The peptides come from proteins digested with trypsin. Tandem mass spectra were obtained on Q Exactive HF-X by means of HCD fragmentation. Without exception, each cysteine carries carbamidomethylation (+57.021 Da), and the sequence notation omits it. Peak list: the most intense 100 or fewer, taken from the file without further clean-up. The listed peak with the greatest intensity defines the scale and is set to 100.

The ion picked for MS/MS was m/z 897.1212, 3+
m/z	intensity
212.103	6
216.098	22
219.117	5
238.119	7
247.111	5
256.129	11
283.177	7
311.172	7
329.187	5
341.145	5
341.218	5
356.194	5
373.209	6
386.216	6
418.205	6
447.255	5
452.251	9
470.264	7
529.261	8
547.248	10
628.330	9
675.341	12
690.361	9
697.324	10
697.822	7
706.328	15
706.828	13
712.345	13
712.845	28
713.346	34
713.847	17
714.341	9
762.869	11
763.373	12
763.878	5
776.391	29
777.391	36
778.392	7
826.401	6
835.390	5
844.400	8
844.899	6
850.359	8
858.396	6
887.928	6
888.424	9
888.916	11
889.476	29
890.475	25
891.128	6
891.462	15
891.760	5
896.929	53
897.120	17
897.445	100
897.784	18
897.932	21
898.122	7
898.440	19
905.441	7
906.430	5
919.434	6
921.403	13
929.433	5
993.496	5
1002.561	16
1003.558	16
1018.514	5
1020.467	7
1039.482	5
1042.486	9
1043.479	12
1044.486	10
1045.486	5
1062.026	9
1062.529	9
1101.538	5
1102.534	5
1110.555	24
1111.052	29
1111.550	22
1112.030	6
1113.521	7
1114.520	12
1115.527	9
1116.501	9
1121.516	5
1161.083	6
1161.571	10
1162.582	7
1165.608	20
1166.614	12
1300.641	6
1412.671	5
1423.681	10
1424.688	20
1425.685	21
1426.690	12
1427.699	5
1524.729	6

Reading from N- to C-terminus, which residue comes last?
Arginine (R)

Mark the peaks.
418.21 (y(4)), 547.25 (y(5) +E), 675.34 (y(6) +K), 776.39 (y(7) +T), 889.48 (y(8) +L), 1002.56 (y(9) +I), 1165.61 (y(10) +Y), 993.50 (y(17)++), 1062.03 (y(18)++ +H), 1110.56 (y(19)++ +P), 1161.08 (y(20)++ +T), 256.13 (b(3) +PGT), 470.26 (b(5) +IT), 706.33 (b(13)++), 1524.73 (b(14) +L), 762.87 (b(14)++), 844.40 (b(15)++ +Y), 1101.54 (y(19)-H2O++), 238.12 (b(3)-H2O), 452.25 (b(5)-H2O), 697.32 (b(13)-H2O++), 835.39 (b(15)-H2O++), 891.13 (precursor-H2O+++), 897.12 (precursor+++), 373.21 (internal GTIT), 697.82 (b(13)-H2O++ iso1), 706.83 (b(13)++ iso1), 763.37 (b(14)++ iso1), 763.88 (b(14)++ iso2), 844.90 (b(15)++ iso1), 890.48 (y(8) iso1), 891.46 (precursor-H2O+++ iso1), 1003.56 (y(9) iso1), 1062.53 (y(18)++ iso1), 1111.05 (y(19)++ iso1), 1111.55 (y(19)++ iso2), 1166.61 (y(10) iso1)

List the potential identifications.
1. PGTITPHNTFESELYILTKEEGGR, probability 0.99

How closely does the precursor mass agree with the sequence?
The mass error is +0.8 ppm, as the calculated m/z is 897.1204.

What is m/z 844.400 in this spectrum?
Peak at m/z 844.400, assigned b(15)++: the first 15 residues (PGTITPHNTFESELY), charge 2+.

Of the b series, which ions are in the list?
b3, b5, b13, b14 and b15.